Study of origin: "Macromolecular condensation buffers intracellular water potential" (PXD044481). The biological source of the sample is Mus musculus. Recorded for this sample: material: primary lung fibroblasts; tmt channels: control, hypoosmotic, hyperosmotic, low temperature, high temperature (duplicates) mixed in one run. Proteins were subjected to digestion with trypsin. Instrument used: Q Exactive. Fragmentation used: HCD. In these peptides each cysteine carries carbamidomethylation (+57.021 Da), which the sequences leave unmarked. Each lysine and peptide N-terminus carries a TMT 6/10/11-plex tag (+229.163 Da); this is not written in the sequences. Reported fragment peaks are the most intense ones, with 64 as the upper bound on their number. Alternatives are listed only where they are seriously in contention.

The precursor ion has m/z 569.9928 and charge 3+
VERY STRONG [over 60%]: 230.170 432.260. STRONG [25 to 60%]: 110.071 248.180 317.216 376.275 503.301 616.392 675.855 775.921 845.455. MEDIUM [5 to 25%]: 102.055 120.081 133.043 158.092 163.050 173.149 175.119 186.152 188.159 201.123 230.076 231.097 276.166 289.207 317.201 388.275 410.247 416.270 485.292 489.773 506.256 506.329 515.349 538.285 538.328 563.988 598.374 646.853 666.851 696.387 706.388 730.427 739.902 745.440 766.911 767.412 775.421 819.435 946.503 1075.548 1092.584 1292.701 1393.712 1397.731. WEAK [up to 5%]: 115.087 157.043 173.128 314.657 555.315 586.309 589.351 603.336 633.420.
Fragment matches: 230.170: intact tag | 432.260: y5 2+ | 317.216: y3 2+ | 845.455: b6 | 376.275: y1 | 503.301: b3 | 416.270: b2 | 317.201: b1 | 730.427: b5 | 102.055: imm E | 1075.548: b8 | 696.387: y10 2+ | 745.440: y4-NH3 | 289.207: a1 | 515.349: y2-NH3 | 646.853: y9 2+ | 388.275: a2 | 563.988: parent-H2O 3+ | 485.292: b3-H2O | 230.076: internal ND | 538.285: y7-NH3 2+ | 1092.584: y7 | 1292.701: y9 | 666.851: b10 2+ | 598.374: b4-H2O | 946.503: b7 | 231.097: internal TE | 201.123: internal SL | 489.773: y6 2+ | 603.336: y8 2+ | 173.128: internal SL-CO | 633.420: y3
Match: SVSLNDTETRK (99%)
Monoisotopic mass: 1706.9569 Da | Cleavages seen: 9 of 10 | From protein: Vesicle-associated membrane protein-associated protein A (Vapa, Q9WV55) | Protein positions: 164-174 | Protein's organism: Mus musculus | Cleavage: one end was not made by the enzyme